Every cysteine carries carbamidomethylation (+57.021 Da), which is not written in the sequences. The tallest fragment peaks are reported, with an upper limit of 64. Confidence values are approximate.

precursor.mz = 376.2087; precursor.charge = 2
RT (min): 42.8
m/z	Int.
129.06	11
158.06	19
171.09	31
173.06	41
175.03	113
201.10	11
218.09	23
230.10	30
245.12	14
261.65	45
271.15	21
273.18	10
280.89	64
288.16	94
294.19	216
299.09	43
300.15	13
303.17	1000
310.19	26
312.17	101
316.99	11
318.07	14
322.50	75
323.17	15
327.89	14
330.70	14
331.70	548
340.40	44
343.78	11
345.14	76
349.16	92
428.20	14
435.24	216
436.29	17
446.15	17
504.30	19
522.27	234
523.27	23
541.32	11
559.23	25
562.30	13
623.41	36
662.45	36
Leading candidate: AGTSFLR
Estimated probability: 0.99
Calculated mass: 750.4024 Da
Mass error: +0.5 ppm
Bond coverage: 5 of 6
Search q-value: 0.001
Protein: NADH oxidase (NOxase) (nox, Q601A3)
Location: 11-17
Organism: Mesomycoplasma hyopneumoniae
Specificity: one end was not made by the enzyme
Peak annotations:
y1	175.03
y2	288.16
y3	435.24
y4	522.27
y4(2+)	261.65
y5	623.41
y5(2+)	312.17
b3	230.10
y2-NH3	271.15
y5-H2O(2+)	303.17
y6-H2O	662.45
y6-H2O(2+)	331.70
b4-H2O	299.09
b6-H2O	559.23
y3+i	436.29
y4+i	523.27

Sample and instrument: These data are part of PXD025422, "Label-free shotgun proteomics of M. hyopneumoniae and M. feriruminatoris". The study's record names Mesomycoplasma hyopneumoniae 232 and Mycoplasma feriruminatoris. The sample: strain: 232; material: cells; medium: Hayflick medium without glucose with 0.5% sodium pyruvate; time: 48 h growth. Digested with trypsin. MS instrument: LTQ Orbitrap Velos | fragmentation: CID. Fragment masses are of low resolution, good to about 0.5 m/z.